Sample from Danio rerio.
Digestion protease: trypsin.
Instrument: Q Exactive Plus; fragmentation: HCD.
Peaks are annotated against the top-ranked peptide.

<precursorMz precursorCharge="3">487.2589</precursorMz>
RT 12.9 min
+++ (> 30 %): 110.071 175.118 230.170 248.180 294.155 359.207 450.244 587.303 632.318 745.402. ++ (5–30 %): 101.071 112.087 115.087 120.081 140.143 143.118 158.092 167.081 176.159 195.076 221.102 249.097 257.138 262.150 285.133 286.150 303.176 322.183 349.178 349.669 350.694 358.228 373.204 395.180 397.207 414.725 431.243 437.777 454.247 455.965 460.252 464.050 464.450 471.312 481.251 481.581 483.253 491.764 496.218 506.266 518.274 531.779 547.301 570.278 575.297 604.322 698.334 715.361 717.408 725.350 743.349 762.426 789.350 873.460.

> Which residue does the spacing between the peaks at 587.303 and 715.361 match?
The two peaks differ by 128.058; this matches glutamine (Q), residue mass 128.059.

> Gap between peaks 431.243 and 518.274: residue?
Peak-to-peak difference 87.031; matches serine (S), residue mass 87.032.

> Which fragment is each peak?
175.118 y_1; 303.176 y_2; 450.244 y_3; 587.303 y_4; 294.155 y_4²⁺; 715.361 y_5; 414.725 y_6²⁺; 431.243 b_3; 518.274 b_4; 575.297 b_5; 632.318 b_6; 745.402 b_7; 873.460 b_8; 158.092 y_1-NH3; 286.150 y_2-NH3; 570.278 y_4-NH3; 698.334 y_5-NH3; 349.669 y_5-NH3²⁺; 547.301 a_5; 604.322 a_6; 717.408 a_7; 481.251 precursor-H2O³⁺; 481.581 precursor-NH3³⁺; 257.138 int(HF-CO); 285.133 int(HF); 101.071 immonium Q; 110.071 immonium H; 112.087 immonium R-NH3; 120.081 immonium F; 230.170 intact tag

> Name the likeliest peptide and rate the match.
[TMT6plex]-GGSSGGLQHFQR (99%)